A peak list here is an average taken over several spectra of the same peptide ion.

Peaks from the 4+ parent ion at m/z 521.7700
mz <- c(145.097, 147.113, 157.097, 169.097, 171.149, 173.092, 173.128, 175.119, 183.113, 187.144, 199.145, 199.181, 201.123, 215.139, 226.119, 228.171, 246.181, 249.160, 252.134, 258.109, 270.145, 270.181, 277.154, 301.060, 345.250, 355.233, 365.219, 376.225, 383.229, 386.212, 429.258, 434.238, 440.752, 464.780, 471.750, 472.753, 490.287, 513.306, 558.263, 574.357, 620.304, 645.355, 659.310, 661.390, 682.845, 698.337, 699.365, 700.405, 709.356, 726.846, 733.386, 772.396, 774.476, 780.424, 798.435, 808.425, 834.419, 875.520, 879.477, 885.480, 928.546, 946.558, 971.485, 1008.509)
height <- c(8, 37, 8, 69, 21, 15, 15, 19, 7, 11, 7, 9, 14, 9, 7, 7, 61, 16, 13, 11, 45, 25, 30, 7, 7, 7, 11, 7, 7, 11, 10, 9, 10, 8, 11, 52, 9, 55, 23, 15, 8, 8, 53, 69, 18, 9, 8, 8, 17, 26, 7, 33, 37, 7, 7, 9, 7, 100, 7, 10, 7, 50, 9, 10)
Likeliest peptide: VTAVEAKEDGIYVTM[+15.9949]EGKK
Estimated confidence: 0.90
Not ruled out: none
PTMs: oxidation on M15; Molecular formula: C90H150N22O32S; Intensity explained: 13%; Bonds covered: 5 of 18; Protein's organism: Escherichia coli; Order not shown by the fragments: V1-T2, A3-I11, T14-K18
Ions assigned: 147.113: y1; 173.128: a2; 183.113: b2-H2O; 201.123: b2; 270.145: y7 3+; 620.304: y11-NH3 2+; 645.355: y6-CH4SO; 709.356: y6; 808.425: y7; 971.485: y8

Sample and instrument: Sample from Escherichia coli. Fragmentation = HCD.